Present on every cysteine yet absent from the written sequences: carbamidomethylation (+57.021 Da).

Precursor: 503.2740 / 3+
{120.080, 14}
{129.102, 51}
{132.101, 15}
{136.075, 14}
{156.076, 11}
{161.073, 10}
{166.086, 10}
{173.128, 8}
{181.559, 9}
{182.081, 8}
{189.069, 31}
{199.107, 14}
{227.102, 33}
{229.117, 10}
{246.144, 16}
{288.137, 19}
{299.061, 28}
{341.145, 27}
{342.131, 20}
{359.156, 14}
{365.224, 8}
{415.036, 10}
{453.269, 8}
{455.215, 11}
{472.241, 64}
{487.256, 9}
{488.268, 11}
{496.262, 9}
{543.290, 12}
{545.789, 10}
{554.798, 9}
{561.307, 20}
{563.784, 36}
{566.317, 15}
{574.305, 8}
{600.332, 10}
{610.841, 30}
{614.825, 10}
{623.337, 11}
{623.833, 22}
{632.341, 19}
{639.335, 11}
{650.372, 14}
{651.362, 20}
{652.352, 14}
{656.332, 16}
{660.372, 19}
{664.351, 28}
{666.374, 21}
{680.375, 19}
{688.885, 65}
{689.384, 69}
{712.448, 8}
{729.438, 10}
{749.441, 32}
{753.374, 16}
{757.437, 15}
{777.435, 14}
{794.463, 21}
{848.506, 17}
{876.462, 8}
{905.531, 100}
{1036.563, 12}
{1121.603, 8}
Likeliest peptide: MGVVHRDLKPENL, near certain
Elemental formula: C65H110N20O19S
Calculated monoisotopic mass: 1506.7977 Da
Mass error: +1.6 ppm
Backbone bonds with an ion: 8 of 12
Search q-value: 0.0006
Neutral mass: 1506.800 Da
Explained peaks: y1 = 132.101, a2 = 161.073, b2 = 189.069, y2-NH3 = 229.117, y2 = 246.144, b3 = 288.137, PEN internal = 341.145, y4-NH3 = 455.215, y4 = 472.241, y9++ = 561.307, y5 = 600.332, y10++ = 610.841, y11-H2O++ = 651.362, y11++ = 660.372, y12++ = 688.885, y12++ M+1 = 689.384, b9 = 1036.563, y9 = 1121.603

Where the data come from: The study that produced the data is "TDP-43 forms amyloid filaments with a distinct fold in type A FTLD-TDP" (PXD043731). The sample was prepared from Homo sapiens. Proteins were proteolysed with chymotrypsin. Tandem mass spectra were obtained on Orbitrap Eclipse by means of HCD fragmentation.